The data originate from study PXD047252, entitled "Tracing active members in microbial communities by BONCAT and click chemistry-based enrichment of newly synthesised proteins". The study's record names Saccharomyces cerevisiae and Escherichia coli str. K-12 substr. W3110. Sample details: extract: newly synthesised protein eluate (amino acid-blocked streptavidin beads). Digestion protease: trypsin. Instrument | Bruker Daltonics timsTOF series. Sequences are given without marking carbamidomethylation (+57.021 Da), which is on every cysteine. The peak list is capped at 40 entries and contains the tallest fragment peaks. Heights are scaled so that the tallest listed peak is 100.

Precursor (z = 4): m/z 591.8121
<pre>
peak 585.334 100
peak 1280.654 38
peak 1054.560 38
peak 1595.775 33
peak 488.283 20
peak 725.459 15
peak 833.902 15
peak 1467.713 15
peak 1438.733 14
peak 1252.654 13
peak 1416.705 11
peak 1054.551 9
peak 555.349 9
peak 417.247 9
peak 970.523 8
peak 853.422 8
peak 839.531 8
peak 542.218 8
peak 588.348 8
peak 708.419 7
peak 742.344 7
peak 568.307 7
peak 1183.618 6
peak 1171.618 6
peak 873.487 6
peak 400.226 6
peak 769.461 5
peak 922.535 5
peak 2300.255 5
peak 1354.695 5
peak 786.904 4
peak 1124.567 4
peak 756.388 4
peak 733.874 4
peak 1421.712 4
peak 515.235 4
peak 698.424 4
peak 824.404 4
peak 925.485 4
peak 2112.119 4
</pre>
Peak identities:
- 417.247: y3+ +IER
- 488.283: y4+ +A
- 585.334: y5+ +P
- 698.424: y6+ +L
- 769.461: y7+ +A
- 1438.733: y12+
- 1054.560: b10+
- 1280.654: b12+ +PE
- 733.874: b13++ +W
- 1595.775: b14+ +E
- 833.902: b15++ +A
- 400.226: y3-NH3+
- 568.307: y5-NH3+
- 1421.712: y12-NH3+
Shortlist:
  KAIDAAERAQPEWEALPAIER | 0.90
Modified residues: none; Molecular formula: C104H166N30O33; Calculated monoisotopic mass: 2363.2234 Da; Error: -1.7 ppm; Matched intensity: 62%; Bond coverage: 9 of 20; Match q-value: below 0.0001; Protein: Lactaldehyde dehydrogenase (aldA, P25553); Residues: 48-68; Stretches of unproven order: K1-A9, P11-E12, I19-R21